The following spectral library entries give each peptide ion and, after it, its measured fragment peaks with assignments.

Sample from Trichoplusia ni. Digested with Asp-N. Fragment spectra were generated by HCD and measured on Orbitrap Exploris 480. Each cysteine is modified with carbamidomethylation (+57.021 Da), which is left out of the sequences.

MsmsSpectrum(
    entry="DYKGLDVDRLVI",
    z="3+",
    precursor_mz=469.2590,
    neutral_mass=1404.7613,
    mzs=[129.102, 132.102, 136.076, 139.165, 141.756, 186.831, 231.170, 251.103, 255.110, 278.187, 281.972, 289.379, 292.165, 392.720, 414.236, 420.429, 435.264, 449.268, 464.216, 484.286, 484.798, 486.229, 500.357, 510.224, 531.765, 566.328, 574.310, 577.299, 588.309, 615.383, 623.843, 656.338, 692.328, 714.454, 741.426, 769.423, 784.439, 840.495, 868.491, 967.955],
    intensities=[100, 71, 19, 7, 7, 7, 7, 56, 8, 7, 6, 6, 6, 16, 16, 7, 10, 7, 19, 8, 10, 9, 13, 7, 78, 10, 18, 18, 17, 44, 11, 27, 25, 16, 14, 20, 7, 18, 31, 7],
    assignment=["", "y1", "imm(Y)", "", "", "", "y2", "a2", "", "", "", "", "int(YK)", "", "int(KGLD)", "", "", "", "b4", "int(VDRL)", "", "int(DVDR)", "y4", "", "b9²⁺", "", "", "b5", "b10²⁺", "y5", "", "", "b6", "y6", "", "", "", "", "", ""]
)
Est. probability: 0.99

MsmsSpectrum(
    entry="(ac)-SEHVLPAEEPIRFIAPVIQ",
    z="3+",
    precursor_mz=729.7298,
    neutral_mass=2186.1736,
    mzs=[120.081, 129.102, 130.050, 136.076, 147.077, 172.759, 197.129, 201.124, 260.161, 270.004, 368.160, 396.152, 456.284, 467.226, 495.220, 590.299, 608.305, 750.410, 774.398, 774.902, 794.426, 830.947, 831.442, 866.459, 866.551, 882.761, 926.110, 962.437, 993.824, 1124.611, 1237.692, 1265.627, 1292.744, 1320.743, 1405.826, 1433.818, 1890.555],
    intensities=[7, 10, 55, 16, 100, 6, 9, 25, 36, 6, 7, 59, 9, 16, 71, 7, 52, 8, 10, 17, 7, 10, 14, 35, 6, 8, 8, 7, 6, 19, 11, 6, 25, 33, 27, 34, 7],
    assignment=["imm(F)", "", "b1", "", "y1", "", "int(PV)", "", "y2", "", "a3", "b3", "y4", "a4", "b4", "b5-H2O", "b5", "", "b13²⁺", "b13²⁺ 13C", "", "b14²⁺", "b14²⁺ 13C", "b15²⁺", "", "", "", "", "", "", "", "", "", "", "", "", ""]
)
Est. probability: 0.99